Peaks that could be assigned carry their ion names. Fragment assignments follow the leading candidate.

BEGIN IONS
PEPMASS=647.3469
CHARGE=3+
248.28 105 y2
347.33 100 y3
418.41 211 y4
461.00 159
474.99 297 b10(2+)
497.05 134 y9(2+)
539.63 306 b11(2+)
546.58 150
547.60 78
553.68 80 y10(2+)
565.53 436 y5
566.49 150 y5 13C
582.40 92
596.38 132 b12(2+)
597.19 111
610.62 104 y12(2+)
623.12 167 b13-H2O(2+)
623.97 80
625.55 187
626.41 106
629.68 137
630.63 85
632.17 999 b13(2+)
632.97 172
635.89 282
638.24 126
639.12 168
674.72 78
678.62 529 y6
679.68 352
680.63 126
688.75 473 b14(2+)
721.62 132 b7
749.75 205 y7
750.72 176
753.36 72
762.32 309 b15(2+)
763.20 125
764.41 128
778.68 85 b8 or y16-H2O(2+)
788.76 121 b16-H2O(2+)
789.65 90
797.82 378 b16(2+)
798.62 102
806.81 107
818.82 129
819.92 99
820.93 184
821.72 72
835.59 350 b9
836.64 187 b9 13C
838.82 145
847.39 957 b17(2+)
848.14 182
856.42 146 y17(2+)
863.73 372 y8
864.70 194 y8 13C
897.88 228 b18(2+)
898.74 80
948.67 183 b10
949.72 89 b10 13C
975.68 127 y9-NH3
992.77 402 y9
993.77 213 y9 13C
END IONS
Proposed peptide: DNHIAVAGGIENAIFAVTK
P(correct): 99%
Modified residues: none
Theoretical neutral mass: 1939.0163 Da
Mass error: +1.3 ppm
Intensity explained: 68%
Bonds covered: 12 of 18
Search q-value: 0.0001
Protein match: Nicotinate-nucleotide pyrophosphorylase [carboxylating] (SELMODRAFT_229197, D8S6B4)
Protein positions: 182-200
Taxon: Selaginella moellendorffii

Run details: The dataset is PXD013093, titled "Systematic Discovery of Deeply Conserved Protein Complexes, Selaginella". The sample under study is from Selaginella moellendorffii. Sample details: run type: fraction series; material: green tissue; extract: native protein extract, size exclusion chromatography; fraction: SEC fraction 26. Proteolytic enzyme: trypsin. The peptides were measured on Orbitrap Fusion Lumos. Expect fragment mass errors of up to 0.5 m/z.